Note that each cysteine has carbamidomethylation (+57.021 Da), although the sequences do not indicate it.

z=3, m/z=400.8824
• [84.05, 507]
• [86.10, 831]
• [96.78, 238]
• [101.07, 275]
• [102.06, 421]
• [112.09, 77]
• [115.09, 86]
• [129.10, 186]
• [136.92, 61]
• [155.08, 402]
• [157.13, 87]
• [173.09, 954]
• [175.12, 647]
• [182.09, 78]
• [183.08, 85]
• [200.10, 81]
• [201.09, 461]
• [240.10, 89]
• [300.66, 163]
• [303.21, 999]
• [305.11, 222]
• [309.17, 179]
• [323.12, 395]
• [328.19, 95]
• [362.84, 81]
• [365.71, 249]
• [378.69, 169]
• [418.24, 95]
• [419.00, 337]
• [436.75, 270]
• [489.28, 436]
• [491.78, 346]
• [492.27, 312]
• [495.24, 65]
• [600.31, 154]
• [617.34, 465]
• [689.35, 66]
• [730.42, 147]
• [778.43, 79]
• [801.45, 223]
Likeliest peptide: AEQAALQADKR
Match probability: 0.99
Modifications: none; Molecular formula: C49H85N17O18; Calculated mass: 1199.6258 Da; Mass error: -0.4 ppm; Bonds covered: 9 of 10; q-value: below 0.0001; Species: Escherichia coli; Residues whose order the peaks leave open: A1-E2
Assignments:
| m/z | ion |
|---|---|
| 84.05 | immonium E-H2O |
| 86.10 | immonium L/I |
| 101.07 | immonium Q |
| 102.06 | immonium E |
| 112.09 | immonium R-NH3 |
| 173.09 | a(2) |
| 175.12 | y(1) |
| 183.08 | b(2)-H2O |
| 200.10 | internal QA |
| 201.09 | b(2) |
| 300.66 | y(5)-NH3^2+ |
| 303.21 | y(2) |
| 309.17 | y(5)^2+ |
| 365.71 | y(6)^2+ |
| 418.24 | y(3) |
| 436.75 | y(8)^2+ |
| 489.28 | y(4) |
| 491.78 | y(9)-H2O^2+ |
| 492.27 | y(9)-NH3^2+ |
| 600.31 | y(5)-NH3 |
| 617.34 | y(5) |
| 730.42 | y(6) |
| 801.45 | y(7) |

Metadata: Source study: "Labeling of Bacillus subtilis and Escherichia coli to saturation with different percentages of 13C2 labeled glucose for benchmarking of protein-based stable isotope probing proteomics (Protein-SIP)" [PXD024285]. Species in the dataset: Escherichia coli and Bacillus subtilis subsp. subtilis 6051-HGW. Experimental condition: strain: K12; material: cells; medium: M9 minimal medium with glucose; treatment: glucose-2-13C labeling; dose: 0% 13C2 glucose (natural abundance). Enzyme: trypsin. The mass spectrometer used was Q Exactive Plus, with HCD as the fragmentation method.